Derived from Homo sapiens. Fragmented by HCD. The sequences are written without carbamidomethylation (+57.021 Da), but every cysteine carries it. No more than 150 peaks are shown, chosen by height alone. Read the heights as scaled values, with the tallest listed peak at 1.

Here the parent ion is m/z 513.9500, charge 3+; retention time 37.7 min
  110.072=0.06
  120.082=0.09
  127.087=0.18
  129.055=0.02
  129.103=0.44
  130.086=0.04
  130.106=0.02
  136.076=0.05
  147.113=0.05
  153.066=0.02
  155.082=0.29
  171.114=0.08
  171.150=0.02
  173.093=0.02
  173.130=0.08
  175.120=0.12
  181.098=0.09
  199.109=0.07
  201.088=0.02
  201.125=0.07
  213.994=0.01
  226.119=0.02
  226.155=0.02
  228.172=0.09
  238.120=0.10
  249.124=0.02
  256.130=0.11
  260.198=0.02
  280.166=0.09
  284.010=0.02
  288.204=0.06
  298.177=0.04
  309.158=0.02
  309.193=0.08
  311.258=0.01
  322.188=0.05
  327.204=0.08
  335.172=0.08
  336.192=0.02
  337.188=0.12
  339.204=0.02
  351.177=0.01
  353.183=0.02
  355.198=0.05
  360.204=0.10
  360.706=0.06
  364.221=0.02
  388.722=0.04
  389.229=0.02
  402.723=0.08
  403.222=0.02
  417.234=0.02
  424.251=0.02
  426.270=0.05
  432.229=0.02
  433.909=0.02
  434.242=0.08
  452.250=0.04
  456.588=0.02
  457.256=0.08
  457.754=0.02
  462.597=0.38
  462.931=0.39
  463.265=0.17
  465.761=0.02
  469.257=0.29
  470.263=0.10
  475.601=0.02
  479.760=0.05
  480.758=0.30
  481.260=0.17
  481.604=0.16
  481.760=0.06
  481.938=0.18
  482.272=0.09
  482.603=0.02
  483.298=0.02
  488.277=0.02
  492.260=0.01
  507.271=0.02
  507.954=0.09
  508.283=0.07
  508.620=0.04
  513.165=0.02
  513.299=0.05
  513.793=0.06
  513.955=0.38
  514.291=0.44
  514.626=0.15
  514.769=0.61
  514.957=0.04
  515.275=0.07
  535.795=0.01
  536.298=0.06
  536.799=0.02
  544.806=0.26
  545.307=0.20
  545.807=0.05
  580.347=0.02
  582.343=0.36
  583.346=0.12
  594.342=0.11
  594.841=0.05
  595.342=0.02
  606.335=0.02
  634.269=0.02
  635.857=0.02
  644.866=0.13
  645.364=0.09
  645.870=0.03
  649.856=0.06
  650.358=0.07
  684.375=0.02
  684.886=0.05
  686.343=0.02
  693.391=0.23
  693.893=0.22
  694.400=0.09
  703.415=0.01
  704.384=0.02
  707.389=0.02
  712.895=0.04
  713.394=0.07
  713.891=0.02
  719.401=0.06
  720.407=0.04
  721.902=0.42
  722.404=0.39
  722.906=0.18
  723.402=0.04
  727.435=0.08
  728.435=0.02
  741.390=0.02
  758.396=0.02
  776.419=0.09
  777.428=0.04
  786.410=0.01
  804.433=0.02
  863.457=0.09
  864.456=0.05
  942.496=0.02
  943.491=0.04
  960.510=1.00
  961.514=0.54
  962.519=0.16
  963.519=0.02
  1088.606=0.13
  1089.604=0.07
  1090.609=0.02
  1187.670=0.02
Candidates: {"PGPTVKPSGHLFFR": "very likely, 90%"}
Modifications: none
Calculated mass: 1538.8358 Da
Precursor error: -4.9 ppm
Explained intensity: 80%
Bond coverage: 13 of 13
Source protein: BRO1 domain-containing protein BROX (BROX, Q5VW32)
Location: 297-310
Species: Homo sapiens
Neutral mass: 1538.828 Da
Order taken from the database: none
Ions assigned: 110.072: immonium H | 120.082: immonium F | 127.087: a2 | 155.082: b2 | 171.114: PT-CO internal | 173.130: TV-CO internal | 175.120: y1 | 181.098: PT-H2O internal | 199.109: PT internal | 201.125: TV internal | 226.155: KP internal | 228.172: VK internal | 238.120: GPT-H2O internal | 256.130: GPT internal | 280.166: PTV-H2O internal | 298.177: PTV internal | 322.188: y2 | 335.172: b4-H2O | 339.204: b7 2+ | 353.183: b4 | 355.198: GPTV internal | 360.204: y5 2+ | 360.706: y5 2+ isotope | 402.723: b9-NH3 2+ | 403.222: b9-NH3 2+ isotope | 426.270: PTVK internal | 432.229: y7 2+ | 434.242: b5-H2O | 452.250: b5 | 462.597: y12 3+ | 462.931: y12 3+ isotope | 463.265: y12 3+ 2nd isotope | 469.257: y3 | 470.263: y3 isotope | 479.760: b10 2+ | 480.758: y8 2+ | 481.260: y8 2+ isotope | 481.604: y13 3+ | 481.760: y8 2+ 2nd isotope | 481.938: y13 3+ isotope | 482.272: y13 3+ 2nd isotope | 482.603: y13 3+ 3rd isotope | 492.260: PSGHL internal | 507.954: p-H2O 3+ | 513.955: p 3+ | 514.291: p 3+ isotope | 514.626: p 3+ 2nd isotope | 514.957: p 3+ 3rd isotope | 535.795: y9-H2O 2+ | 536.298: b11 2+ | 536.799: b11 2+ isotope | 544.806: y9 2+ | 545.307: y9 2+ isotope | 545.807: y9 2+ 2nd isotope | 580.347: b6 | 582.343: y4 | 583.346: y4 isotope | 594.342: y10 2+ | 594.841: y10 2+ isotope | 595.342: y10 2+ 2nd isotope | 635.857: y11-H2O 2+ | 644.866: y11 2+ | 645.364: y11 2+ isotope | 645.870: y11 2+ 2nd isotope | 684.886: y12-NH3 2+ | 693.391: y12 2+ | 693.893: y12 2+ isotope | 694.400: y12 2+ 2nd isotope | 712.895: y13-H2O 2+ | 713.394: y13-NH3 2+ | 713.891: y13-NH3 2+ isotope | 719.401: y5 | 720.407: y5 isotope | 721.902: y13 2+ | 722.404: y13 2+ isotope | 722.906: y13 2+ 2nd isotope | 723.402: y13 2+ 3rd isotope | 776.419: y6 | 777.428: y6 isotope | 804.433: b9-NH3 | 863.457: y7 | 864.456: y7 isotope | 942.496: y8-H2O | 943.491: y8-NH3 | 960.510: y8 | 961.514: y8 isotope | 962.519: y8 2nd isotope | 963.519: y8 3rd isotope | 1088.606: y9 | 1089.604: y9 isotope | 1090.609: y9 2nd isotope | 1187.670: y10